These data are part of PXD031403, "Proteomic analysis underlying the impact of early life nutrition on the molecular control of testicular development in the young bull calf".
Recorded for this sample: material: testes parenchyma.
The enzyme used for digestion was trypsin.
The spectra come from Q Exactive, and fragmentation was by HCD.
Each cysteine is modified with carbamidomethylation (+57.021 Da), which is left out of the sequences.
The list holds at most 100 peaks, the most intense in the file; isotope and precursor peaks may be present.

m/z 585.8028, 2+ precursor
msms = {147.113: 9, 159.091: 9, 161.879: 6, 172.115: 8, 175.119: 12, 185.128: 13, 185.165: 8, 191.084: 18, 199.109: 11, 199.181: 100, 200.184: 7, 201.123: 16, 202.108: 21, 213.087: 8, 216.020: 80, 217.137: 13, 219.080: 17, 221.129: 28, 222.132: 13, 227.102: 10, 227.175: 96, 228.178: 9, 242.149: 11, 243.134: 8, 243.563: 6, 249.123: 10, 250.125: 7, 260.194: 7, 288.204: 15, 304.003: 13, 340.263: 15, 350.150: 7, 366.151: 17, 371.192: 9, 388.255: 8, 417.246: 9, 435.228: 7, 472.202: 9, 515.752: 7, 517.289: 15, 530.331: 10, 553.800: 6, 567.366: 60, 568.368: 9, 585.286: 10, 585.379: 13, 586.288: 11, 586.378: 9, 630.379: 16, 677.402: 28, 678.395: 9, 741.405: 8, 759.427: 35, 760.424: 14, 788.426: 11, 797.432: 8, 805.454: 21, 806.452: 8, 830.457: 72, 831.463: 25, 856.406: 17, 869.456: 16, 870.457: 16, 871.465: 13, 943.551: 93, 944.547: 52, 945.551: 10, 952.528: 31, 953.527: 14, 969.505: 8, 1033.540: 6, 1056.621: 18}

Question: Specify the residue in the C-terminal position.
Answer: Residue: arginine (R).

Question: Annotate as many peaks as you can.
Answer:
175.119,y1
191.084,a2
219.080,b2
288.204,y2
366.151,b3
417.246,y3
530.331,y4
553.800,prec-CH4SO 2+
677.402,y5
788.426,y6-NH3
805.454,y6
806.452,y6 isotope
952.528,y7
953.527,y7 isotope

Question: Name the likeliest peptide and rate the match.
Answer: M[+15.9949]AFQFIELR, 99%

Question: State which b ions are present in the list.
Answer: b2 and b3.

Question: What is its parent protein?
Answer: TBC1 domain family member 8 (TBC1D8, F1N7K9), residues 385 to 393.

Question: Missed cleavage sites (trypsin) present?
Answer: No.